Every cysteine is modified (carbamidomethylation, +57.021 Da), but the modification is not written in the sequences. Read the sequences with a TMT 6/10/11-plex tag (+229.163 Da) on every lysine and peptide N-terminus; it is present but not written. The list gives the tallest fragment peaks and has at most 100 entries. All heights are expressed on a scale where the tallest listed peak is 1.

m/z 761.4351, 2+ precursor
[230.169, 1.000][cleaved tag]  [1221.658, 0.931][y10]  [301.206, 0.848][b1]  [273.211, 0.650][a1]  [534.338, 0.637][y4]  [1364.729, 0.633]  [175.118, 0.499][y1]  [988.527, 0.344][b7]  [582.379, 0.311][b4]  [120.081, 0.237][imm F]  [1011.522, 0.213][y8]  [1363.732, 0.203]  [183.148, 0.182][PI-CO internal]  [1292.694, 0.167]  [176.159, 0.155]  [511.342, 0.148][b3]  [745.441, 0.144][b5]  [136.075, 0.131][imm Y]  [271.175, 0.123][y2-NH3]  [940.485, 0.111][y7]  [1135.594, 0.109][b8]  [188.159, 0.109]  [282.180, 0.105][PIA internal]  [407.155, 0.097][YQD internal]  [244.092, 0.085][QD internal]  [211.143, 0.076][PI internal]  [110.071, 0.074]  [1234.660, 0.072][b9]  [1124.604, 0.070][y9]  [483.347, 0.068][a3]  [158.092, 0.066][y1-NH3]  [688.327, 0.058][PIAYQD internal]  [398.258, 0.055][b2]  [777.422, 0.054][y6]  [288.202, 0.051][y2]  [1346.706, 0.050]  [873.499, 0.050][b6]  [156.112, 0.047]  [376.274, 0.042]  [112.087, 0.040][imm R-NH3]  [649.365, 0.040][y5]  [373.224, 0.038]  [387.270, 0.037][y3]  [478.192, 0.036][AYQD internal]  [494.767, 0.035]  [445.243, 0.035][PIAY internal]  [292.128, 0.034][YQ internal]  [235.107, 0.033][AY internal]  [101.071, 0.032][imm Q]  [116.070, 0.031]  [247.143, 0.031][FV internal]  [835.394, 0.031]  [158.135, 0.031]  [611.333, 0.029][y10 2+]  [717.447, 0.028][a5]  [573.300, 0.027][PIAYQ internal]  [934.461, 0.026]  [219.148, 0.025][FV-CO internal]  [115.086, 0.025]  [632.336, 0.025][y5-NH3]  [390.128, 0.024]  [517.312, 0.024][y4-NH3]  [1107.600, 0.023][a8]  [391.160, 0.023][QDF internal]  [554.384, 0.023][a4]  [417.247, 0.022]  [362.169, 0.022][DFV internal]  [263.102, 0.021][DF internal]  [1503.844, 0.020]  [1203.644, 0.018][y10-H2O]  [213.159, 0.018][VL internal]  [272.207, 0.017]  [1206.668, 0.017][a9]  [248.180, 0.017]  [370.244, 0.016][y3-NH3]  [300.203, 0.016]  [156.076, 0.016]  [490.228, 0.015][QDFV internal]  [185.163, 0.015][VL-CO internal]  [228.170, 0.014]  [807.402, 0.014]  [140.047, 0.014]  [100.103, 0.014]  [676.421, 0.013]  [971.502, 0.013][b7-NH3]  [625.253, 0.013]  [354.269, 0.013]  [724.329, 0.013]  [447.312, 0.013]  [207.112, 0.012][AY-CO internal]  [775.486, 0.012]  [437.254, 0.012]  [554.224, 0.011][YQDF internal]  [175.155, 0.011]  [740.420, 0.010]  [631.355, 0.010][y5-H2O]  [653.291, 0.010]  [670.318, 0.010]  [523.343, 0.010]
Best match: APIAYQDFVLR (prob. 0.99)
Modifications: only the fixed ones
Chemical formula: C69[13C]4H113N16[15N]O18
Cleavages seen: 10 of 10
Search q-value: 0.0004
Protein's organism: Nematostella vectensis
Neutral mass: 1520.856 Da
Stretches of unproven order: none

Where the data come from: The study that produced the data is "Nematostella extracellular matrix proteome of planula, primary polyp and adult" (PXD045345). The analysed material came from Nematostella vectensis. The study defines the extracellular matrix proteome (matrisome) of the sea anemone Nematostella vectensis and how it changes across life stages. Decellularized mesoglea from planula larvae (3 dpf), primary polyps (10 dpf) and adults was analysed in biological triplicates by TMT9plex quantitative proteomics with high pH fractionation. Sample details: material: decellularized mesoglea (extracellular matrix). Digestion of the proteins employed trypsin. Acquisition was done on Q Exactive.